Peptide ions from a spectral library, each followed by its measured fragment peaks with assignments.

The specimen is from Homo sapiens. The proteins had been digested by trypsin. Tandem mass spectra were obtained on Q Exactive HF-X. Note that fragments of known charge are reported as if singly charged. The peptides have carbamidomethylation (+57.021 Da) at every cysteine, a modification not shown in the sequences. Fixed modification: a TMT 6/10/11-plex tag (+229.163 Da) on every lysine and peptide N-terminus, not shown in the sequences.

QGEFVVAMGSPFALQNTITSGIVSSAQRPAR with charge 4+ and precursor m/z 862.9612
104.053 17 immonium M, 110.072 72, 120.081 44 immonium F, 136.076 25, 175.119 23 y1, 212.104 33, 217.134 23 PF-CO internal, 230.171 72 whole tag, 245.129 19 PF internal, 248.182 21,
311.173 20, 316.167 29 PFA internal, 325.155 10, 343.210 12 y3, 376.277 26, 544.295 24 b3, 691.364 65 b4, 762.436 10 a5, 790.432 100 b5, 889.501 54 b6,
960.539 41 b7, 1023.573 34, 1120.626 26, 1213.766 37, 1302.769 10, 1330.764 32, 1477.833 32, 1543.859 10 y15, 1614.891 15, 1657.903 20 y16,
1768.941 10 y17-NH3, 1785.963 18 y17, 1825.991 18, 1897.062 10, 1899.048 22 y18, 1970.085 17 y19, 2088.121 9, 2117.151 12 y20, 2214.207 57 y21, 2358.260 25 y23
Match probability: 99%

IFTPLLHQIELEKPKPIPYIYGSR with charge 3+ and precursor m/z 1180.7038
110.071 14 immonium H, 175.119 12 y1, 230.171 93 whole tag, 266.125 6 HQ internal, 315.260 32 a1, 319.173 5 y3, 343.255 44 b1, 482.237 9 y4, 490.324 35 b2, 547.345 8,
563.377 9 a3, 591.372 39 b3, 801.510 20 b5, 855.439 28 y7, 914.594 21 b6, 1051.653 13 b7, 1065.576 24 y9, 1068.680 7, 1421.837 14 b10, 1519.887 52 y11,
1663.967 7 b12, 1877.148 26 y12, 2006.190 7 y13, 2021.227 13 b13, 2119.274 14 y14, 2471.434 7 y17-H2O, 2475.537 6 b15, 2489.458 9 y17, 2626.518 20 y18, 2685.676 8 b17,
2739.604 6 y19, 2949.740 27 y21, 3050.787 7 y22, 3197.857 14 y23, 3364.958 6, 3382.979 26, 3385.986 13, 3496.082 5, 3522.091 13, 3540.108 100 prec
Match probability: 99%